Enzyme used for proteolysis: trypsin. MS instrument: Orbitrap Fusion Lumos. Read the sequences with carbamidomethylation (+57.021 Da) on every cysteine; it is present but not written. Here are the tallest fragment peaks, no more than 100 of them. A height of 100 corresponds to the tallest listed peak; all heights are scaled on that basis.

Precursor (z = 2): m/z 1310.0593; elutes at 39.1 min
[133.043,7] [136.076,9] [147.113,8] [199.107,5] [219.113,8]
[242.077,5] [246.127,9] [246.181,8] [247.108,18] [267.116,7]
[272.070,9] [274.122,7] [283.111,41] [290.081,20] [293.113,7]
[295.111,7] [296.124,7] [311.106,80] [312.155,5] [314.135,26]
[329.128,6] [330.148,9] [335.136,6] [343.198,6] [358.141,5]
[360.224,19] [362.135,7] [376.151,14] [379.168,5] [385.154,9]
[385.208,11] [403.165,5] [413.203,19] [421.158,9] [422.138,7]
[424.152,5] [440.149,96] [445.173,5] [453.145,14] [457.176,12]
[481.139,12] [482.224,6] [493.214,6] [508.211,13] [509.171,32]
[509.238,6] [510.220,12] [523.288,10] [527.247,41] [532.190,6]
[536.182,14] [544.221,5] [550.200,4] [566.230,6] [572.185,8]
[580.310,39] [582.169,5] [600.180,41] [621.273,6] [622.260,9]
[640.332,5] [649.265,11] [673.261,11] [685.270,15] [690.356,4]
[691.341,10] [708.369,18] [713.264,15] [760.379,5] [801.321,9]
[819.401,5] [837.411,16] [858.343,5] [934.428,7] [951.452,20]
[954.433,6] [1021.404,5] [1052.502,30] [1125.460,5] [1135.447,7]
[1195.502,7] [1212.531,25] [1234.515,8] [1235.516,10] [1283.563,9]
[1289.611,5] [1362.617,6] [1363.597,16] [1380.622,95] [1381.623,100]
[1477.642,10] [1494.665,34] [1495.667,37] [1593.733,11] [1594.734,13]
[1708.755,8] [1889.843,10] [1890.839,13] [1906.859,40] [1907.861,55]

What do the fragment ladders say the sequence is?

The precursor is at m/z 1310.0593, its charge is 2+, and its neutral mass is 2618.104 Da.

y-ion ladder, read starting at the C-terminus, from H2O plus a proton (19.018):
y1 147.113: +128.095 = K
y2 246.181: +99.068 = V
y3 360.224: +114.043 = N
y4 523.288: +163.064 = Y
y5 580.310: +57.022 = G
y6 708.369: +128.059 = Q
y7 837.411: +129.042 = E
y8 951.452: +114.041 = N
y9 1052.502: +101.050 = T
y10 1212.531: +160.029 = C(+57.02)
y11 1283.563: +71.032 = A
y12 1380.622: +97.059 = P
y13 1494.665: +114.043 = N
y14 1593.733: +99.068 = V
y15 1708.755: +115.022 = D
y17 1906.859: +198.104 = maybe P + T; order not shown
MH+ exceeds the last y ion by 712.25, corresponding to a gap, left open

b ladder as read from the N-terminus, with a proton (1.007) as the base:
b2 311.106: +310.099 = maybe M(+15.99) + Y; order not shown
b3 440.149: +129.043 = E
b4 600.180: +160.031 = C(+57.02)
b5 713.264: +113.084 = L/I
b ion 1125.460: +412.196 = a gap, left open

So far the sequence reads (310.099 Da)ECL(198.104 Da)DVNPACTNEQGYNVK, with masses in place of the unread parts. L = Leu or Ile.

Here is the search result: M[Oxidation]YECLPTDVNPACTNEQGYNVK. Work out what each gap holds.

Gap 310.099 -> M[Oxidation]Y (310.099)
Gap 198.104 -> PT (198.100)
Its calculated mass is 2618.109 Da, and the precursor gives 2618.104.

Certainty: 99%
Peaks accounted for:
ion	m/z
y(1)	147.113
y(2)	246.181
y(3)	360.224
y(4)	523.288
y(5)	580.310
y(6)	708.369
y(7)	837.411
y(8)	951.452
y(9)	1052.502
y(10)	1212.531
y(11)	1283.563
y(12)	1380.622
y(13)	1494.665
y(14)	1593.733
y(15)	1708.755
y(17)	1906.859
b(2)	311.106
b(3)	440.149
b(4)	600.180
b(5)	713.264
b(9)	1125.460
y(3)-NH3	343.198
y(6)-NH3	691.341
y(7)-H2O	819.401
y(8)-NH3	934.428
y(10)-NH3	1195.502
y(12)-H2O	1362.617
y(12)-NH3	1363.597
y(13)-NH3	1477.642
y(17)-NH3	1889.843
b(2)-CH4SO	247.108
b(3)-CH4SO	376.151
b(3)-H2O	422.138
b(4)-CH4SO	536.182
b(4)-H2O	582.169
b(5)-CH4SO	649.265
a(2)	283.111
a(4)	572.185
a(5)	685.270
int(PT)	199.107
int(CL-CO)	246.127
int(EC-H2O)	272.070
int(CL)	274.122
int(EC)	290.081
int(YE)	293.113
int(PTD-H2O)	296.124
int(PTD)	314.135
int(PAC)	329.128
int(GYN)	335.136
int(ECL-H2O)	385.154
int(ECL)	403.165
int(PTDV)	413.203
int(YEC)	453.145
int(PTDVN)	527.247
int(PACTN)	544.221
int(YECL)	566.230
int(PACTNE)	673.261
immonium C(cam)	133.043
immonium Y	136.076
y(12) 13C	1381.623
y(13) 13C	1495.667
y(14) 13C	1594.734
y(17)-NH3 13C	1890.839
y(17) 13C	1907.861